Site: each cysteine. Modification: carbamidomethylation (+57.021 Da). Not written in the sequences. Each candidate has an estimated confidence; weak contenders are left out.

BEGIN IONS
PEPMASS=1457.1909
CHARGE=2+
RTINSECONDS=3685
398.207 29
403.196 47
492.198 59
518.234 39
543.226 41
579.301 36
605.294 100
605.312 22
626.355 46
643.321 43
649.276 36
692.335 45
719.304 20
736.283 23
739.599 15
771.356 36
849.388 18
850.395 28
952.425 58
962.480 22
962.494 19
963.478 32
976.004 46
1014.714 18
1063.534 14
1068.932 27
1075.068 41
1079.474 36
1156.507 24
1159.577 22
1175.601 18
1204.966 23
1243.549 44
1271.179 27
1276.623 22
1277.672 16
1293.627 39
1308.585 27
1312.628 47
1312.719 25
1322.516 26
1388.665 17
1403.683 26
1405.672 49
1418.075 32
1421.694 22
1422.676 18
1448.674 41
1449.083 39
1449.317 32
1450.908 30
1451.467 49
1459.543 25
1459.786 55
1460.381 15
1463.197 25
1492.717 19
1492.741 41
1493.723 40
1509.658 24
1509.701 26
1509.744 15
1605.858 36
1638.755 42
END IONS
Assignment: YQAELSQMQTQISETNVILSMDNNR (confidence 98%)
Chemical formula: C120H197N35O45S2
Monoisotopic mass: 2912.3644 Da
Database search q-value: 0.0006
Species: Homo sapiens
Precursor neutral mass: 2912.367 Da
Order taken from the database: Y1-L5, Q7-Q9, T10-Q11, N16-V17, L19-S20, D22-R25
Marked peaks:
518.234 y4
605.294 b5
649.276 y5
692.335 b6
849.388 y7
962.480 y8
1079.474 b9
1175.601 y10
1276.623 y11
1308.585 b11
1388.665 y12-NH3
1403.683 b12-H2O
1405.672 y12
1421.694 b12
1448.674 precursor-NH3 2+
1492.717 y13

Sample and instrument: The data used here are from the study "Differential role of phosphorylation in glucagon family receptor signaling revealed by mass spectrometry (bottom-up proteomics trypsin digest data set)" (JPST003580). organism=Homo sapiens. Sample details: strain: FreeStyle 293-F; material: cells; treatment: glucagon (1-29); dose: 1 µM; time: 10 min. Enzyme used for proteolysis: trypsin.